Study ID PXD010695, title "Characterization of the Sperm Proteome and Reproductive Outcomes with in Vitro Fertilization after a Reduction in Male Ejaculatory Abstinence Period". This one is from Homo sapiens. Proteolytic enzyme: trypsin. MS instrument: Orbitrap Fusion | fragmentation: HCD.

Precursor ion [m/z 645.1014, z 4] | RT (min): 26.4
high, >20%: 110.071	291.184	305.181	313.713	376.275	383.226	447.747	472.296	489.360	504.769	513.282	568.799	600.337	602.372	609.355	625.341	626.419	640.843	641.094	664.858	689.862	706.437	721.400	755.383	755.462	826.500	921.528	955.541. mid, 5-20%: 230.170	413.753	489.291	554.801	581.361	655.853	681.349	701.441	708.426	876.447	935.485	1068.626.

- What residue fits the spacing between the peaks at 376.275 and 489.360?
  A gap of 113.085 fits leucine or isoleucine (L/I), residue mass 113.084.

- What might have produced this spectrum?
  [TMT6plex]-ELHVGENQIEMLEAEHLK[TMT6plex] [0.99]

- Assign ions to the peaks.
  110.07 is H immonium; 230.17 is tag ion; 305.18 is b3²⁺; 313.71 is y3²⁺; 376.28 is y1; 383.23 is b5²⁺; 413.75 is y5²⁺; 447.75 is b6²⁺; 472.30 is b2; 489.36 is y2; 504.77 is b7²⁺; 568.80 is b8²⁺; 581.36 is a3; 600.34 is y8²⁺; 609.36 is b3; 625.34 is b9²⁺; 626.42 is y3; 640.84 is precursor-NH3⁴⁺; 641.09 is precursor-NH3⁴⁺ isotope; 655.85 is y9-H2O²⁺; 664.86 is y9²⁺; 681.35 is b10-NH3²⁺; 689.86 is b10²⁺; 708.43 is b4; 721.40 is y10²⁺; 755.38 is b11²⁺; 755.46 is y4; 826.50 is y5; 876.45 is b13²⁺; 935.49 is y14²⁺; 955.54 is y6; 1068.63 is y7

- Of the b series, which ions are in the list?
  b2, b3, b4, b5, b6, b7, b8, b9, b10, b11 and b13.

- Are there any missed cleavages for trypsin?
  It has none.